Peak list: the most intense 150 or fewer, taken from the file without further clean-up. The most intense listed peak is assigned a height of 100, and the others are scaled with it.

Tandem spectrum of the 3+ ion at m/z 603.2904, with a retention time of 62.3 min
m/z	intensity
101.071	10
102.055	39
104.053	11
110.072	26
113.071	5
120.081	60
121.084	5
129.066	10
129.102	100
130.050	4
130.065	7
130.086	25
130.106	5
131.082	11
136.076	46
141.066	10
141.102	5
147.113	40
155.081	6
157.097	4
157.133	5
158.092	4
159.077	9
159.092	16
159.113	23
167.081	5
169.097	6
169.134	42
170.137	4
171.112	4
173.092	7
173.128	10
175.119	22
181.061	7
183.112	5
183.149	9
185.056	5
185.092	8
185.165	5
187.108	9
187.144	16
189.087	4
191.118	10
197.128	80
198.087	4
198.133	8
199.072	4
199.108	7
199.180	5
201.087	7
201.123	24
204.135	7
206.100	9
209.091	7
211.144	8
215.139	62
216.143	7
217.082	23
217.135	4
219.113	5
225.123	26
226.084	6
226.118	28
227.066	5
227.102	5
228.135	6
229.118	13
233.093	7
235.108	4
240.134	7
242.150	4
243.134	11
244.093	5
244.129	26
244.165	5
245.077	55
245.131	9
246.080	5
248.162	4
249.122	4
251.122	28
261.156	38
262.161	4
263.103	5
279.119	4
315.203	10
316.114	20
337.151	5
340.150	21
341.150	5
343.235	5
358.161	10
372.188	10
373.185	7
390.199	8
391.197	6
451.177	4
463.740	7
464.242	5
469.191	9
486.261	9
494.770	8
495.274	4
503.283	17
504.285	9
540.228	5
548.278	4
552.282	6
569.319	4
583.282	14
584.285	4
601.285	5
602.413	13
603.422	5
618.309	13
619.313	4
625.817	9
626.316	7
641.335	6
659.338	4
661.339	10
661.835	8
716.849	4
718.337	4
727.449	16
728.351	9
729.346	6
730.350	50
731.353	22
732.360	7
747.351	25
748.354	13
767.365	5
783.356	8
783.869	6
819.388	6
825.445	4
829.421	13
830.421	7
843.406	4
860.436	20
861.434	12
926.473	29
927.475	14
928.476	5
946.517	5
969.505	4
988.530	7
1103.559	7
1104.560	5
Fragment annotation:
147.113: y1 +K
261.156: y2 +N
131.082: y2²⁺
390.199: y3 +E
503.283: y4 +L
618.309: y5 +D
747.351: y6 +E
860.436: y7 +I
988.530: y8 +K
494.770: y8²⁺
1103.559: y9 +D
552.282: y9²⁺
625.817: y10²⁺ +F
661.339: y11²⁺ +A
243.134: b2 +EL
358.161: b3 +D
129.102: y1-H2O
130.086: y1-NH3
244.129: y2-NH3
372.188: y3-H2O
486.261: y4-NH3
601.285: y5-NH3
843.406: y7-NH3
716.849: y12-H2O²⁺
225.123: b2-H2O
340.150: b3-H2O
469.191: b4-H2O
540.228: b5-H2O
102.055: a1
215.139: a2
316.114: int DEA
391.197: int FDK
504.285: int FDKI
120.081: immonium F
121.084: immonium F M+1
216.143: a2 M+1
245.131: y2-NH3 M+1
262.161: y2 M+1
341.150: b3-H2O M+1
495.274: y8²⁺ M+1
619.313: y5 M+1
626.316: y10²⁺ M+1
661.835: y11²⁺ M+1
748.354: y6 M+1
861.434: y7 M+1
1104.560: y9 M+1
Putative peptide: ELDEAFDKIEDLENK (firm)
Precursor error: -1.6 ppm; Bonds covered: 13 of 14; Protein: Myosin heavy chain, non-muscle (zip, Q99323); Taxon: Drosophila melanogaster; Neutral mass: 1806.849 Da

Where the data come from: Sampled organism(s): Drosophila melanogaster. Proteins were subjected to digestion with trypsin. Precursors were fragmented using HCD; instrument: Q Exactive.